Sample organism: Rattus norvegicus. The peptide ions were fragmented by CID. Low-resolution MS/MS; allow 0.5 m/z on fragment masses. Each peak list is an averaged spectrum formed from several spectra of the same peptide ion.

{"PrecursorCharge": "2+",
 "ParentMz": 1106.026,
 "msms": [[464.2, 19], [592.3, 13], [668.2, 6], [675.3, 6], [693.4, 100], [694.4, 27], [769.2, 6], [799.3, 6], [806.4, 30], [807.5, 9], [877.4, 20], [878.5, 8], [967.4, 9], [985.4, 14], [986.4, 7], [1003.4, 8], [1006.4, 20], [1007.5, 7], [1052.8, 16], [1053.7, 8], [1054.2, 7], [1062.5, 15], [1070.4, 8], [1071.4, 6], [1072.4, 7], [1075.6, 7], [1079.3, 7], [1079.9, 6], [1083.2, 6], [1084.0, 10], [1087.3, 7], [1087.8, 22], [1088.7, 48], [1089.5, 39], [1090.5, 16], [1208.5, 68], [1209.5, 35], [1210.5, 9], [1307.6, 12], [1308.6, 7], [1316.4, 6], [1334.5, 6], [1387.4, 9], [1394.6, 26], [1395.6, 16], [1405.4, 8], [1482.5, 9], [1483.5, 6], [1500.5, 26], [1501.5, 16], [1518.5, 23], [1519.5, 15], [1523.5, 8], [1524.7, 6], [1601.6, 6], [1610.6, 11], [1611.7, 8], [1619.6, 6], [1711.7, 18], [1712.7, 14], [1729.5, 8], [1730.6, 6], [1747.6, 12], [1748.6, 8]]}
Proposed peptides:
- LSEAVTSESVSDEAITQTMGR (99%)
Mods: none
Molecular formula: C89H151N25O38S
Theoretical neutral mass: 2210.0373 Da
Explained intensity: 60%
Backbone bonds with an ion: 12 of 20
Species: Rattus norvegicus
Order not shown by the fragments: L1-V5, S7-E8, T18-R21
Interpreted peaks:
464.2 y4
592.3 y5
675.3 y6-H2O
693.4 y6
694.4 y6 13C
799.3 b8-H2O
806.4 y7
807.5 y7 13C
877.4 y8
878.5 y8 13C
985.4 b10-H2O
986.4 b10-H2O 13C
1003.4 b10
1006.4 y9
1007.5 y9 13C
1062.5 a11
1072.4 b11-H2O
1090.5 b11
1208.5 y11
1209.5 y11 13C
1307.6 y12
1308.6 y12 13C
1316.4 b13-H2O
1334.5 b13
1394.6 y13
1395.6 y13 13C
1601.6 b16-H2O
1610.6 y15
1611.7 y15 13C
1619.6 b16
1711.7 y16
1712.7 y16 13C